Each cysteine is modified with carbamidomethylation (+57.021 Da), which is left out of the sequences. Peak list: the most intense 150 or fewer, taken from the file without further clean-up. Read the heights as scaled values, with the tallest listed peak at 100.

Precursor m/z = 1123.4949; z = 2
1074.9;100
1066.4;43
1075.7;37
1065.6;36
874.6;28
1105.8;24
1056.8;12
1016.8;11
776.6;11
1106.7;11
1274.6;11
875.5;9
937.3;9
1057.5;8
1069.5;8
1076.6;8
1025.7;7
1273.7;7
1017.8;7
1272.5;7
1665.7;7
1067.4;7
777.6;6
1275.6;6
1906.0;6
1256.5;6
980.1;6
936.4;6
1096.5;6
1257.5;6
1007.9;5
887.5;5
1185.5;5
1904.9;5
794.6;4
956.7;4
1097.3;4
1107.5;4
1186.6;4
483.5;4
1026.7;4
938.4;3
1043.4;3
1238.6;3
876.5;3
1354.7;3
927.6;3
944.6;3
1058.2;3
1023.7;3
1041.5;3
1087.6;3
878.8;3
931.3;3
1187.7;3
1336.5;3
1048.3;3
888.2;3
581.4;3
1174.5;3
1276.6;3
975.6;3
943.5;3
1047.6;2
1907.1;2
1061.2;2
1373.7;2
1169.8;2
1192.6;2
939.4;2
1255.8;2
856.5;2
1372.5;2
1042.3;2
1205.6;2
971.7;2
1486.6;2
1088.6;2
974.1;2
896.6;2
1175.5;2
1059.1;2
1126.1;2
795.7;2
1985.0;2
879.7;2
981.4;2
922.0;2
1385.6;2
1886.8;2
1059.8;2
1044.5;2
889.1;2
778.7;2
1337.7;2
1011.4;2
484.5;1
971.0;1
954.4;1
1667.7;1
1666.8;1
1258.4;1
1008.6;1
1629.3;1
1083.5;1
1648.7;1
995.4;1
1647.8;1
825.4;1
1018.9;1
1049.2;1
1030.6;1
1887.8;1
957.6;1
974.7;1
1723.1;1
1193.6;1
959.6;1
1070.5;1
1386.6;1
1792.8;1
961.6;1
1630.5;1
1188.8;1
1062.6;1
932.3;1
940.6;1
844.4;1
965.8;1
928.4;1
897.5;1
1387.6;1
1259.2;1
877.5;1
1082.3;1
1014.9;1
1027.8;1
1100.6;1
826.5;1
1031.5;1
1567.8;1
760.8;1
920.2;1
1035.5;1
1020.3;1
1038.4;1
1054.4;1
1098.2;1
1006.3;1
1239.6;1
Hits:
  LSSSPQCTLSGSS(ph)PPVGS(ph)LPK 99%
Error: +0.6 ppm | Matched intensity: 36% | Protein: La-related protein 1A (LARP1A, Q940X9) | Organism: Arabidopsis thaliana | Measured neutral mass: 2244.975 Da | Residues the ladder does not order: L1-S3, S4-C7, T8-L9, G11-S12, P14-V16, G17-K21
Peak annotations:
precursor-98^2	1074.9
y(8)	874.6
y(8)-98	776.6
b(13)-98	1274.6
y(8) iso1	875.5
y(12)	1272.5
b(16)	1665.7
b(13)-98 iso1	1275.6
b(19)-98 iso1	1906.0
y(18)^2	980.1
y(11)	1185.5
b(19)-98	1904.9
b(9)-18	956.7
y(11) iso1	1186.6
y(5)-98	483.5
b(10)-18	1043.4
b(13)-18	1354.7
y(9)	1041.5
y(11)-98	1087.6
y(5)	581.4
y(12)-98	1174.5
y(9)-98	943.5
y(8)-18	856.5
b(13)	1372.5
y(9) iso1	1042.3
b(12)	1205.6
y(14)	1486.6
y(11)-98 iso1	1088.6
y(12)-98 iso1	1175.5
y(5)-98 iso1	484.5
b(16) iso1	1666.8
b(16)-98	1567.8

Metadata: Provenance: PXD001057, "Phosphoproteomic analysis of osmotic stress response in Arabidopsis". organism=Arabidopsis thaliana. Sample conditions: strain: Columbia-0; genotype: wild type; time: 10 d growth, 5 min treatment; medium: modified Murashige and Skoog liquid medium with 1% sucrose; extract: soluble fraction, phosphopeptides enriched by TiO2; fraction: SCX fraction 3. Spectrometer: LTQ Orbitrap. Expect fragment mass errors of up to 0.5 m/z.